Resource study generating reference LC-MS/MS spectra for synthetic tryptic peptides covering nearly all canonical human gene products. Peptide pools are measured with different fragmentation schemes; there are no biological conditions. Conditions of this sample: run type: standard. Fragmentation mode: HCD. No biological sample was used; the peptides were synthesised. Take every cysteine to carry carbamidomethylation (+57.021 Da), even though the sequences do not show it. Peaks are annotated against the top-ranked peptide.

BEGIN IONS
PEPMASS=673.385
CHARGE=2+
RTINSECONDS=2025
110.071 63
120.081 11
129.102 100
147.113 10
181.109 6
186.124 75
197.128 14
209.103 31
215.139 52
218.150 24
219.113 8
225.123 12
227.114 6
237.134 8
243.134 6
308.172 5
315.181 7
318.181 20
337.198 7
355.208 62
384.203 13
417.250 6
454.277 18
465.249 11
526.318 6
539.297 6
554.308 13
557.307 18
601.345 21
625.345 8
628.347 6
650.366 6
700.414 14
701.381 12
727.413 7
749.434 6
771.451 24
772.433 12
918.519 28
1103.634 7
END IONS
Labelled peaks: {"y1": 147.11, "y2": 218.15, "y3": 355.21, "y4": 454.28, "y5": 601.35, "y6": 700.41, "y7": 771.45, "y8": 918.52, "y10": 1103.63, "b2": 243.13, "y1-H2O": 129.10, "y3-H2O": 337.20, "b2-H2O": 225.12, "b5-H2O": 557.31, "b6-H2O": 628.35, "b7-H2O": 727.41, "a2": 215.14, "HA-CO internal": 181.11, "GK internal": 186.12, "HA internal": 209.10, "FA internal": 219.11, "VH internal": 237.13, "VHA internal": 308.17, "FAV internal": 318.18, "FVH internal": 384.20, "AVFV internal": 417.25, "FAVF internal": 465.25, "immonium H": 110.07, "immonium F": 120.08}
Interpretation: ELGKFAVFVHAK (high)
Elemental formula: C65H100N16O15
Calculated monoisotopic mass: 1344.7554 Da
Explained intensity: 88%